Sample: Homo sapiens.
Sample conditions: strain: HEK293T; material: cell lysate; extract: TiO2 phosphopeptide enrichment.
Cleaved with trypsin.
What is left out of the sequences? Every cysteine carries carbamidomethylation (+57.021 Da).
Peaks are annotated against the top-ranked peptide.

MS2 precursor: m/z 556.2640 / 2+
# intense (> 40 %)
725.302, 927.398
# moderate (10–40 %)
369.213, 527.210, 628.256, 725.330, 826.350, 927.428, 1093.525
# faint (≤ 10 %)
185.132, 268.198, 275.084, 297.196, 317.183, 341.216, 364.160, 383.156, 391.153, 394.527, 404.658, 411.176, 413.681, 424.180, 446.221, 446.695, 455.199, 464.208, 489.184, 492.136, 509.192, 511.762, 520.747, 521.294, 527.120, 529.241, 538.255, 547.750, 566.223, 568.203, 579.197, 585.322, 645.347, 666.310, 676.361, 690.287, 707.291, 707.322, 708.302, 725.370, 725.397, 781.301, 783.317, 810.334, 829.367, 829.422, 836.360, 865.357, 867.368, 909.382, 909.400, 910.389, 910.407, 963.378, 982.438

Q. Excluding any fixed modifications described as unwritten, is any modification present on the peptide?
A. The answer is yes: phosphorylation on Y8.

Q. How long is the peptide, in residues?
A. 9 residues.

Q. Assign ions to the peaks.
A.
527.21  y3 +HY(ph)K
628.26  y4 +T
725.30  y5 +P
826.35  y6 +T
413.68  y6++
927.40  y7 +T
464.21  y7++
520.75  y8++ +L
585.32  b6
509.19  y3-H2O
707.29  y5-H2O
909.38  y7-H2O
910.39  y7-NH3
455.20  y7-H2O++
369.21  b4-H2O
547.75  precursor-NH3++
579.20  int PTHY(ph)

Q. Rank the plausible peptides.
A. ALTTPTHY(ph)K, 99%

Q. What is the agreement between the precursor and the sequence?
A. The theoretical value, m/z 556.2628, yields a relative error of +2.1 ppm.